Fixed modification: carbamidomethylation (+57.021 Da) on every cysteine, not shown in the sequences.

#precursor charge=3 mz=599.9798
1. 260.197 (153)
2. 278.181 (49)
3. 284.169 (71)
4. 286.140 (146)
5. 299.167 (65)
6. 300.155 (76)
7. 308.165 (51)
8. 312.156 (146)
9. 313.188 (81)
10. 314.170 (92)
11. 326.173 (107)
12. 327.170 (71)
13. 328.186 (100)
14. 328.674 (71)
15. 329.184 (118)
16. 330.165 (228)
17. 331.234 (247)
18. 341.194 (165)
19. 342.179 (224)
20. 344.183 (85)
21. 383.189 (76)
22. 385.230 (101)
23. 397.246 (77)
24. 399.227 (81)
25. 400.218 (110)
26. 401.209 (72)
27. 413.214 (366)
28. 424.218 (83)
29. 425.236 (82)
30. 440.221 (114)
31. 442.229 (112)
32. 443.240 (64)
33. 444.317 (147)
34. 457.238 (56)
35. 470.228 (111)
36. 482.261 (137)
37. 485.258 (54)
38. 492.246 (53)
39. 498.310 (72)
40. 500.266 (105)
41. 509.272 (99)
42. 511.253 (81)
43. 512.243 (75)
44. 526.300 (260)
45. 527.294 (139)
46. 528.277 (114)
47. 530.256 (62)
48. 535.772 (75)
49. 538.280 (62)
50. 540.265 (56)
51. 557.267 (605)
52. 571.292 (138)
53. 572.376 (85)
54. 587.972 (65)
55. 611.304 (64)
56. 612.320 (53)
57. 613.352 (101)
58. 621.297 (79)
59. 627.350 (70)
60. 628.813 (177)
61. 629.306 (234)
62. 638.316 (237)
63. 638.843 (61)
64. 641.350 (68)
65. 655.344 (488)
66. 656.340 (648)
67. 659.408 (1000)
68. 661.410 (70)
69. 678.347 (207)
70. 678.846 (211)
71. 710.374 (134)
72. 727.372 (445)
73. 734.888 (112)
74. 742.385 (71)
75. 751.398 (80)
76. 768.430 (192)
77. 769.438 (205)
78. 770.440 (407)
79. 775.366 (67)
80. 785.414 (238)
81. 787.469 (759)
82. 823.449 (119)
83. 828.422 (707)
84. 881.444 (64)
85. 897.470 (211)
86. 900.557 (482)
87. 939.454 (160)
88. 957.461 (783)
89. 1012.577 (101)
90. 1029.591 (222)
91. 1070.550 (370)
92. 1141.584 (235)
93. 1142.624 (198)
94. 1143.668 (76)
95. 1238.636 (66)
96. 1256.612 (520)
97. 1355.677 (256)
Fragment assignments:
mz,ion
284.17,y_2+
286.14,internal VDA
300.16,internal DAL
312.16,b_3-H2O+
314.17,internal ALE
326.17,internal ETL-H2O
328.19,internal LVD
328.67,y_6++
330.17,b_3+
341.19,y_3+
344.18,internal ETL
399.23,internal LVDA
425.24,b_4-H2O+
470.23,y_4+
535.77,y_10++
557.27,y_5+
571.29,y_11++
628.81,y_12++
638.32,y_6-H2O+
656.34,y_6+
678.35,y_13++
678.85,y_13++ isotope
710.37,b_7-H2O+
727.37,y_7+
734.89,y_14++
785.41,y_15++
823.45,b_8-H2O+
828.42,y_8+
939.45,y_9-H2O+
957.46,y_9+
1070.55,y_10+
1141.58,y_11+
1256.61,y_12+
1355.68,y_13+
Candidate sequences:
- VETLVDALETAVSEGHK (prob. 99%)
Modifications: none
Calculated monoisotopic mass: 1796.9156 Da
Error: +1.1 ppm
Matched intensity: 46%
Bonds covered: 14 of 16
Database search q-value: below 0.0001
Residues whose order the peaks leave open: V1-E2, H16-K17
Apparently also in the isolation window: NVQALEIELQSQLALK, 3+, precursor 599.67. Ions: y_2+ 260.20, y_3+ 331.23, b_3+ 342.18, b_4+ 413.21, y_4+ 444.32, b_5+ 526.30, y_5+ 572.38, b_6+ 655.34, y_6+ 659.41, b_7+ 768.43, y_7+ 787.47, b_8+ 897.47, y_8+ 900.56, y_9+ 1029.59

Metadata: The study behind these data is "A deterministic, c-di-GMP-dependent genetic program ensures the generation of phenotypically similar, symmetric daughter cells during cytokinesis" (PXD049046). The material is from Myxococcus xanthus. The sample: material: cells; treatment: biotin 100 µM and cephalexin 35 µg/ml; time: 4 h; medium: 1% CTT liquid medium; extract: streptavidin enrichment of biotinylated proteins, on-bead tryptic digest. Proteolysis was carried out with trypsin. The spectra come from Orbitrap Exploris 480, and fragmentation was by HCD.